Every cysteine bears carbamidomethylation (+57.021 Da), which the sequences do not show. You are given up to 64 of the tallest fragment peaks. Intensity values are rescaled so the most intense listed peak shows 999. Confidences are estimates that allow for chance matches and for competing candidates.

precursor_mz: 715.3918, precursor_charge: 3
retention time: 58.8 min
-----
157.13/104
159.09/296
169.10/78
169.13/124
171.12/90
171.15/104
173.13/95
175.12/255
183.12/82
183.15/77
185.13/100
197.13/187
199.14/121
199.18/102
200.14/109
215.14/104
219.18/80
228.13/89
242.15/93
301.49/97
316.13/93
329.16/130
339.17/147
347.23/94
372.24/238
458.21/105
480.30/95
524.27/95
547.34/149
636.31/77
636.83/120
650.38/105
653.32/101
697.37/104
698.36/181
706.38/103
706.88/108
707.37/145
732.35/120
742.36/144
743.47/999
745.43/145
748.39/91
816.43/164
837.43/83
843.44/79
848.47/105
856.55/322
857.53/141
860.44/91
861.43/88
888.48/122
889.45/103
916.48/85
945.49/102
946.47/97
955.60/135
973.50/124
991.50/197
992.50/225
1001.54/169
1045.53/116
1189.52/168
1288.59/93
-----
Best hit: AAWEAGK[+27.9949]FGNEVIPVTVTVK - 35%
Precursor neutral mass: 2143.154 Da
Fragment annotation: 347.23 -> y(3) | 547.34 -> y(5) | 743.47 -> y(7) | 372.24 -> y(7)++ | 856.55 -> y(8) | 955.60 -> y(9) | 1001.54 -> y(18)++ | 329.16 -> b(3) | 458.21 -> b(4) | 742.36 -> b(7) | 1189.52 -> b(11) | 1288.59 -> b(12) | 215.14 -> y(4)-NH3++ | 159.09 -> imm W

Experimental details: Organism of origin: Homo sapiens. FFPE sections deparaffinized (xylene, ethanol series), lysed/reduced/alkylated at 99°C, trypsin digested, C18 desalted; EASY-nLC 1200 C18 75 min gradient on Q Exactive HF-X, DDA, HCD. Proteolytic enzyme: trypsin. The fragments were produced by HCD.